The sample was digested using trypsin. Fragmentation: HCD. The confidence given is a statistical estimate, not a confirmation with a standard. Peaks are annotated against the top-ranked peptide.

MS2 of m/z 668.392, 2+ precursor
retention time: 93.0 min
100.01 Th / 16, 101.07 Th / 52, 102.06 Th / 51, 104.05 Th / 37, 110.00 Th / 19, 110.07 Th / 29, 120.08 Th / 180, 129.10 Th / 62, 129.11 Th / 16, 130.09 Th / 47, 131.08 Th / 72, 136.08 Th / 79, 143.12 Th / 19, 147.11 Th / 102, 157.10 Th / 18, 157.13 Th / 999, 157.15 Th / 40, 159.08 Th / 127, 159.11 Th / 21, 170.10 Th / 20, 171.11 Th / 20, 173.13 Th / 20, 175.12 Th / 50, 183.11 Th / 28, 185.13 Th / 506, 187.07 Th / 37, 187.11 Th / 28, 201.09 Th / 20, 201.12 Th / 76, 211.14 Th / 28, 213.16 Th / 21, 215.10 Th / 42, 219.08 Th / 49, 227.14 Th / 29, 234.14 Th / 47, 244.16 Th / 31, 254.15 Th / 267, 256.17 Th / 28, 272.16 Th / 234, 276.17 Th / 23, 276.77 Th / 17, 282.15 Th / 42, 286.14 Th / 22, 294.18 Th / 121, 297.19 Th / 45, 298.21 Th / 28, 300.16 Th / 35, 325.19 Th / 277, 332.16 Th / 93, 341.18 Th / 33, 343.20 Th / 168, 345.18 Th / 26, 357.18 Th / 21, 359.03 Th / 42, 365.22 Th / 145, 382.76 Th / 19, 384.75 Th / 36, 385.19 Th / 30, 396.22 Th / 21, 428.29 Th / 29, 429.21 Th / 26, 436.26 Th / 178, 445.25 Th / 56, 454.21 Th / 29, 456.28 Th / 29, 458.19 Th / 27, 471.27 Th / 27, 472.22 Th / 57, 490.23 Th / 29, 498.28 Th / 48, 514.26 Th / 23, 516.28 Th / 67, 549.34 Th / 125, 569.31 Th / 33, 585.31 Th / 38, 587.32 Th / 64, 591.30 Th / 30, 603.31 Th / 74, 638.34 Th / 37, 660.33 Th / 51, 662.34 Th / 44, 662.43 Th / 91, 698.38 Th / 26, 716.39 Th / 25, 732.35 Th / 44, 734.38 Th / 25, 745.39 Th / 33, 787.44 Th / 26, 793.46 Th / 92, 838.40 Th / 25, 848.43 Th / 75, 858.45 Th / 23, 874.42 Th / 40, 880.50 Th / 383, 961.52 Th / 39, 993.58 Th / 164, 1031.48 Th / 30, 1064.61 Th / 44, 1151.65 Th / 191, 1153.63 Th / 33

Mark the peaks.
{"104.05": "immonium M", "120.08": "immonium F", "129.10": "y1-H2O", "130.09": "y1-NH3", "131.08": "internal-SA-CO", "147.11": "y1", "157.13": "a2", "159.08": "internal-SA", "173.13": "internal-IS-CO", "183.11": "internal-IS-H2O", "185.13": "b2", "201.12": "internal-IS", "219.08": "internal-SM", "244.16": "a3", "254.15": "b3-H2O", "256.17": "internal-LAA", "272.16": "b3", "276.17": "y2-H2O", "294.18": "y2", "298.21": "internal-LLA", "325.19": "b4-H2O", "332.16": "internal-ISM", "343.20": "b4", "365.22": "y3", "428.29": "a5", "436.26": "y4", "445.25": "internal-ISML", "456.28": "b5", "549.34": "y5", "662.43": "y6", "787.44": "b8", "793.46": "y7", "880.50": "y8", "993.58": "y9", "1064.61": "y10", "1151.65": "y11"}

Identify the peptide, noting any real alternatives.
AISAISMLLAAFK
Probability: 99%
Could also be: -
Probably mixed in: QFAEIAVDAVLSVADIESK/3 at m/z 669.02, with y2 234.14, y5 591.30, b6 660.33, y6 662.34, y8 848.43, y9 961.52